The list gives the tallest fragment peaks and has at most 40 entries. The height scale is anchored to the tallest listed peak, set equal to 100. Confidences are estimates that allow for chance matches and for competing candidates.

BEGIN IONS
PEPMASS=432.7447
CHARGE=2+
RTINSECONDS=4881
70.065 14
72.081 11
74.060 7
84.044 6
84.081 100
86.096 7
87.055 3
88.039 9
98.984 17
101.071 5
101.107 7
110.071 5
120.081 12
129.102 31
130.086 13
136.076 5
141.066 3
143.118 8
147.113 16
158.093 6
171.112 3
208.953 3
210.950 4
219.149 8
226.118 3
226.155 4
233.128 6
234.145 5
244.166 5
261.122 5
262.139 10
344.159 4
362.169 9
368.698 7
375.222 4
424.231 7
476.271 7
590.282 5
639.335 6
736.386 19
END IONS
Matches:
1. KPYTIDK (prob. 0.99)
Monoisotopic mass: 863.4753 Da | Error: -0.5 ppm | Explained intensity: 71% | Bond coverage: 6 of 6 | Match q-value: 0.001 | Termini: one end was not made by the enzyme | Order not shown by the fragments: none
Fragment annotation: 84.081 -> imm. K-17 | 129.102 -> y1-18 | 736.386 -> y6 | 147.113 -> y1 | 70.065 -> imm. P | 130.086 -> y1-17 | 262.139 -> y2 | 88.039 -> imm. D | 362.169 -> internal PYT | 368.698 -> y6^2+ | 86.096 -> imm. L/I | 476.271 -> y4 | 101.107 -> a1 | 424.231 -> prec-17^2+ | 74.060 -> imm. T | 639.335 -> y5 | 136.076 -> imm. Y | 590.282 -> internal PYTID | 344.159 -> internal PYT-18 | 375.222 -> y3 | 226.155 -> b2

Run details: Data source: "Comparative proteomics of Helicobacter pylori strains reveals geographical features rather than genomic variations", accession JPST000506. Experimental condition: organism: Helicobacter pylori. The peptides come from proteins digested with trypsin.